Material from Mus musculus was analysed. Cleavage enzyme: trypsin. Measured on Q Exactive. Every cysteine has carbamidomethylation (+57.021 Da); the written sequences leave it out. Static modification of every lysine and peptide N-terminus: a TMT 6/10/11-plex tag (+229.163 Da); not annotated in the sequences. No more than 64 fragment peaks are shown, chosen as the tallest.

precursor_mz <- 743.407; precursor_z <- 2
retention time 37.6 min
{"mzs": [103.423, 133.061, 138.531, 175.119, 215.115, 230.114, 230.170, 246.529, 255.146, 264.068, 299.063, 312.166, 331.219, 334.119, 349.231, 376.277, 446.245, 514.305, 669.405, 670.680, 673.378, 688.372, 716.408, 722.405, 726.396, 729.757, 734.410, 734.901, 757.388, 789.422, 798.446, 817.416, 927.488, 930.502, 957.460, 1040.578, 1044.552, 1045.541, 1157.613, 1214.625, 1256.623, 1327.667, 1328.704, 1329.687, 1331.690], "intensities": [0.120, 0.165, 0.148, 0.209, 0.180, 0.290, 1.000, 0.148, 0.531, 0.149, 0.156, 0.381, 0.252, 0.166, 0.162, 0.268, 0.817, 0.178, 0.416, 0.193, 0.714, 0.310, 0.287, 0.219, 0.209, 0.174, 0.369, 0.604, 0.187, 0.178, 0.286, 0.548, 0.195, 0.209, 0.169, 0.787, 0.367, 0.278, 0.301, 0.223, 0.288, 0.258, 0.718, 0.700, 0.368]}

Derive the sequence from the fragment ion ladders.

Taking the precursor at m/z 743.407 with its charge of 2+, we get a neutral mass of 1484.799 Da.

y series, C-terminal residue first, counted from water plus a proton (19.018):
y1 175.119: +156.101 = R
y 669.405: +494.286 = residues left unassigned
y 798.446: +129.041 = E
y 927.488: +129.042 = E
y 1040.578: +113.090 = L/I
Remaining mass between the last y ion and MH+: 445.23 = a gap that fits D + T, or E + S, after taking off the terminal +229.16 (order open)

b-ion series, N-terminus onward, starting at 1.007 (a proton):
b1 331.219: +330.212 = T with the terminal +229.16
b2 446.245: +115.026 = D
b4 688.372: +242.127 = a gap that fits E + L/I (order open)
b5 817.416: +129.044 = E
b6 930.502: +113.086 = L/I
b7 1044.552: +114.050 = N

Joining the ladders at b 1044.552 and y 175.119: 267.14 = residues left unassigned

That gives TDLEELN(267.14 Da)R; these steps do not settle the rest. Leu and Ile weigh the same, so both are written L.

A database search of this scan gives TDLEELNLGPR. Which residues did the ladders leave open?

Gap 267.14 -> LGP (267.158)
Calculated mass 1484.804 Da; observed 1484.799 Da.

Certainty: very high
Ion assignments:
175.119 y1 +R
669.405 y6
798.446 y7 +E
927.488 y8 +E
1040.578 y9 +L
331.219 b1 +T
446.245 b2 +D
688.372 b4 +LE
817.416 b5 +E
930.502 b6 +L
1044.552 b7 +N
1157.613 b8 +L
255.146 y2-NH3
312.166 y3-NH3
789.422 a5
734.410 p-H2O^2+
734.901 p-NH3^2+
230.170 tag ion